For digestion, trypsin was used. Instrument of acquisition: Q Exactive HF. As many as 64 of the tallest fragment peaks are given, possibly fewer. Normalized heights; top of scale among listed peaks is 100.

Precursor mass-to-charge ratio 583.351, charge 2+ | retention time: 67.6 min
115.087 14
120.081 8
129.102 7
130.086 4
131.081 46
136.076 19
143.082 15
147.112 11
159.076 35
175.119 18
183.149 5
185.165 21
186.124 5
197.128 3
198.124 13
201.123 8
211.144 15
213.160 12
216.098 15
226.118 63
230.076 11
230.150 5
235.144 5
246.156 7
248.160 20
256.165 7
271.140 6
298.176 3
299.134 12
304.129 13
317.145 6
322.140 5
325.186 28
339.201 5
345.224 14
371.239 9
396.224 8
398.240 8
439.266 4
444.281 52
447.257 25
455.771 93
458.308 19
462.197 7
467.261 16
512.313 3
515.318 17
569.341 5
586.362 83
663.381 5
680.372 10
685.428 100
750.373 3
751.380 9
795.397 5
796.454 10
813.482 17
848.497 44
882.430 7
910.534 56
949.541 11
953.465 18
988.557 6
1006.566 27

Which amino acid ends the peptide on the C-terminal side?
Lysine (K)

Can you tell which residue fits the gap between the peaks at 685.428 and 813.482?
Gap 128.054: glutamine (Q), residue mass 128.059.

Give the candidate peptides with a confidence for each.
#1 AALPQVAAPVTK: near certain, 99%

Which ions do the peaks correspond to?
{"147.112": "y1", "248.160": "y2", "444.281": "y4", "515.318": "y5", "685.428": "y7", "813.482": "y8", "910.534": "y9", "455.771": "y9 2+", "512.313": "y10 2+", "143.082": "b2", "256.165": "b3", "129.102": "y1-H2O", "130.086": "y1-NH3", "230.150": "y2-H2O", "796.454": "y8-NH3", "398.240": "y8-H2O 2+", "447.257": "y9-NH3 2+", "115.087": "a2", "183.149": "internal LP-CO", "197.128": "internal PV", "198.124": "internal PQ-CO", "201.123": "internal VT", "211.144": "internal LP", "226.118": "internal PQ", "298.176": "internal PVT", "325.186": "internal PQV", "339.201": "internal LPQ", "396.224": "internal PQVA", "467.261": "internal PQVAA"}
Likely interfering peptide: SAGTYVQIVAR (2+), giving b2 159.076, y1 175.119, b3 216.098, y2 246.156, b4 317.145, y3 345.224, y4 458.308, y7 848.497, y8 949.541, y9 1006.566